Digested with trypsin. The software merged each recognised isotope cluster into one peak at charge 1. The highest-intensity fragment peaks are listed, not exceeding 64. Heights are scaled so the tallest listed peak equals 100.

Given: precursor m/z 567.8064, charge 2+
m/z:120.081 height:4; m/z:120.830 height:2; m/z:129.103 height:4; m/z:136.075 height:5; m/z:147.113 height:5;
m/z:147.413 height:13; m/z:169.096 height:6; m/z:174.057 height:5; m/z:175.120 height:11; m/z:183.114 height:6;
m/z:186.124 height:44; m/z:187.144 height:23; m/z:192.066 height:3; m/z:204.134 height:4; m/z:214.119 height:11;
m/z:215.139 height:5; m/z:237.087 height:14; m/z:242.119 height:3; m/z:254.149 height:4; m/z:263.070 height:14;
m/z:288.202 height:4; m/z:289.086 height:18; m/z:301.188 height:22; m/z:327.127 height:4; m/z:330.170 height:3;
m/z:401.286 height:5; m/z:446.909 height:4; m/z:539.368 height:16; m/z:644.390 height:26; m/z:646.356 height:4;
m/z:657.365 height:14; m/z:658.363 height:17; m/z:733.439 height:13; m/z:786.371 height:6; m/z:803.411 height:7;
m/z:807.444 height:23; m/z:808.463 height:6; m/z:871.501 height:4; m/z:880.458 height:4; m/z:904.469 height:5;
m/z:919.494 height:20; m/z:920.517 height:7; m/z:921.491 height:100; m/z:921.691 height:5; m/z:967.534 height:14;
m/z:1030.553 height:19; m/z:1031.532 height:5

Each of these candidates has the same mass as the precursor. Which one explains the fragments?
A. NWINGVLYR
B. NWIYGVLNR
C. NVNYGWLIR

C fits best. Per candidate, the matched b and y ions number 1 for A, 1 for B and 7 for C.

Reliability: 0.99
Ion assignments: {"175.120": "y1", "288.202": "y2", "401.286": "y3", "644.390": "y5", "807.444": "y6", "921.491": "y7", "214.119": "b2", "904.469": "y7-NH3", "186.124": "a2", "136.075": "Imm-Y"}